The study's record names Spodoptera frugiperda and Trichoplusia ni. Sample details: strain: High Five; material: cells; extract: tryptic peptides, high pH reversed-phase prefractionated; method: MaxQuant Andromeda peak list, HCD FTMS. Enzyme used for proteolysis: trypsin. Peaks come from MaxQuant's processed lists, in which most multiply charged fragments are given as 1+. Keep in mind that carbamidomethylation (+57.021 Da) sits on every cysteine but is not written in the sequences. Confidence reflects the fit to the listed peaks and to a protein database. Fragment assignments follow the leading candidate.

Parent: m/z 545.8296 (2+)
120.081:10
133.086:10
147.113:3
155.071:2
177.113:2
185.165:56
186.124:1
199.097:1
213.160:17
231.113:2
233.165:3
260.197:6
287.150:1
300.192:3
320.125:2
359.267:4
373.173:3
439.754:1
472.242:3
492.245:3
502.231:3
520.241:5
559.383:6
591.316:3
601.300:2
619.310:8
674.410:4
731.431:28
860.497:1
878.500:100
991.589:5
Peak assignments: 120.081 is immonium F, 147.113 is y1, 185.165 is a2, 213.160 is b2, 260.197 is y2, 300.192 is SLV internal, 320.125 is FGD internal, 359.267 is y3, 373.173 is GDSL internal, 439.754 is y8^2+, 559.383 is y5, 591.316 is a6, 601.300 is b6-H2O, 619.310 is b6, 674.410 is y6, 731.431 is y7, 860.497 is y8-H2O, 878.500 is y8, 991.589 is y9
Putative peptide: VIFGDSLVLK
Reliability: very strong
Theoretical neutral mass: 1089.6434 Da
Mass error: +1.1 ppm
Cleavages seen: 9 of 9
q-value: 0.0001
Protein: UPF0415 protein C7orf25 homolog (LOC113500758, A0A7E5WAH8)
Position in protein: 15-24
Species: Trichoplusia ni
Order not fixed by the main ion series: none